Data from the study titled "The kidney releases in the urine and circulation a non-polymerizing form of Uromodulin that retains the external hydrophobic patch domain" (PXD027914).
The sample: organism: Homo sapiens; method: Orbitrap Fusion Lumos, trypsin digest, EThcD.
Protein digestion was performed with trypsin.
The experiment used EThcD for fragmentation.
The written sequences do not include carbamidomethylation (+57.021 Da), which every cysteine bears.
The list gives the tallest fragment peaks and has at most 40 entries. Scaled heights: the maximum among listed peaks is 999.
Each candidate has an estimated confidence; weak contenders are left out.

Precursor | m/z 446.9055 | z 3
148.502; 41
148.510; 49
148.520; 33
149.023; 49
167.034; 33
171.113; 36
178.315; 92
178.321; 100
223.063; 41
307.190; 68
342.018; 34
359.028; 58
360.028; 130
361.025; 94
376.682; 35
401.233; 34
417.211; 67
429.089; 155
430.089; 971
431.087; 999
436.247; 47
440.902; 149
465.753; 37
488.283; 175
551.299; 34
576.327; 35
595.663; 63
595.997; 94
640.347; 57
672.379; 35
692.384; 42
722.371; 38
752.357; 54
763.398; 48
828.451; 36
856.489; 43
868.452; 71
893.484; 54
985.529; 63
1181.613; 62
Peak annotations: 488.283 [y4]; 672.379 [z6]; 752.357 [b7]; 376.682 [b7++]; 868.452 [c8]; 1181.613 [c11 +DVV]; 417.211 [b8-H2O++]; 440.902 [p-H2O+++]
Candidate: VHDVAETVDVVR
Match confidence: 90%
Competing matches: n/a
Formula: C57H95N17O20 | Intensity explained: 15% | Measured neutral mass: 1337.695 Da | Order not fixed by the main ion series: V1-E6, D9-V11